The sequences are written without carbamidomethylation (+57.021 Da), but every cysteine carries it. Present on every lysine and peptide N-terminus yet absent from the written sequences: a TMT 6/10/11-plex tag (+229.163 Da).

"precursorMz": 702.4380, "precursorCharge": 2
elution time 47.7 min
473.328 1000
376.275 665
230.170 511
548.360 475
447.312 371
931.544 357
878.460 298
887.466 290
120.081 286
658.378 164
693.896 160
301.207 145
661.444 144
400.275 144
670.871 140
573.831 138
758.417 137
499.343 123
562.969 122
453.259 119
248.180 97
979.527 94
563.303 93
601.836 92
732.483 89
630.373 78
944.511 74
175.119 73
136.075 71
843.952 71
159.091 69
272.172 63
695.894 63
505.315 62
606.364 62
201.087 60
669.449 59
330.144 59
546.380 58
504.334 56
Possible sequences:
* AVVGLFDPK (secure, 99%)
Modifications: only the fixed ones
Calculated monoisotopic mass: 1402.8590 Da
Precursor error: +1.8 ppm
Bonds covered: 6 of 8
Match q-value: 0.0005
Precursor neutral mass: 1402.861 Da
Stretches of unproven order: G4-L5, F6-D7
Assignments: 376.275 -> y1+; 473.328 -> y2+; 301.207 -> b1+; 400.275 -> b2+; 499.343 -> b3+; 669.449 -> b5+; 931.544 -> b7+; 120.081 -> imm(F); 230.170 -> cleaved tag

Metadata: Sample species: Oceanidesulfovibrio marinus. Conditions of this sample: run type: fraction series; strain: CS1; material: cells. Protease for the digest: trypsin. Fragmentation by HCD; spectra measured on Q Exactive Plus.